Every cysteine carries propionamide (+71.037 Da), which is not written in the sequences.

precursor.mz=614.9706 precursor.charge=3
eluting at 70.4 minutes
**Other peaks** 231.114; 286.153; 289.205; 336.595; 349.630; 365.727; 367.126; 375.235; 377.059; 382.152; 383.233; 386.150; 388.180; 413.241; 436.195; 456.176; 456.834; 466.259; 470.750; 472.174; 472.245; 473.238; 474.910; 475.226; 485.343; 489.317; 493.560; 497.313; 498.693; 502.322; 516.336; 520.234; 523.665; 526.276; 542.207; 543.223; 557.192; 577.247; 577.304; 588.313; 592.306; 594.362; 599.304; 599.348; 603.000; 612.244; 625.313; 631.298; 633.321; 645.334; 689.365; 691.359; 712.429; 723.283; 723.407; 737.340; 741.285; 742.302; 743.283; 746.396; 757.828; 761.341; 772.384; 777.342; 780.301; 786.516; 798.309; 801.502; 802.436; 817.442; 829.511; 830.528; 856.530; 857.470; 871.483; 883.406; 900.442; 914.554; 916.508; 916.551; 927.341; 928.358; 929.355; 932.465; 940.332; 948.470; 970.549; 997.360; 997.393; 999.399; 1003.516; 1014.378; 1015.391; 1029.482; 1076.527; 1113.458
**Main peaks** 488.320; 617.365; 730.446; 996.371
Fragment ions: 375.235 [y3+ +SLR] | 488.320 [y4+ +L] | 617.365 [y5+ +E] | 730.446 [y6+ +L] | 365.727 [y6++] | 829.511 [y7+ +V] | 916.551 [y8+ +S] | 386.150 [b3+ +CPN] | 612.244 [b5+ +PE] | 741.285 [b6+ +E] | 798.309 [b7+ +G] | 927.341 [b8+ +E] | 1014.378 [b9+ +S] | 1113.458 [b10+ +V] | 599.348 [y5-H2O+] | 712.429 [y6-H2O+] | 723.283 [b6-H2O+] | 780.301 [b7-H2O+] | 996.371 [b9-H2O+] | 997.360 [b9-NH3+] | 542.207 [int. PEEGE]
Potential peptides:
1. CPNPEEGESVLELSLR: 0.99
Precursor error: +3.8 ppm
Explained intensity: 45%
Bond coverage: 10 of 15
Protein: Glucose 1,6-bisphosphate synthase (PGM2L1, Q6PCE3)
Residues: 303-318
Species: Homo sapiens
Precursor neutral mass: 1841.890 Da

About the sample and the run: The sample was taken from Homo sapiens. Digestion protease: trypsin. Instrument for these spectra: timsTOF Pro.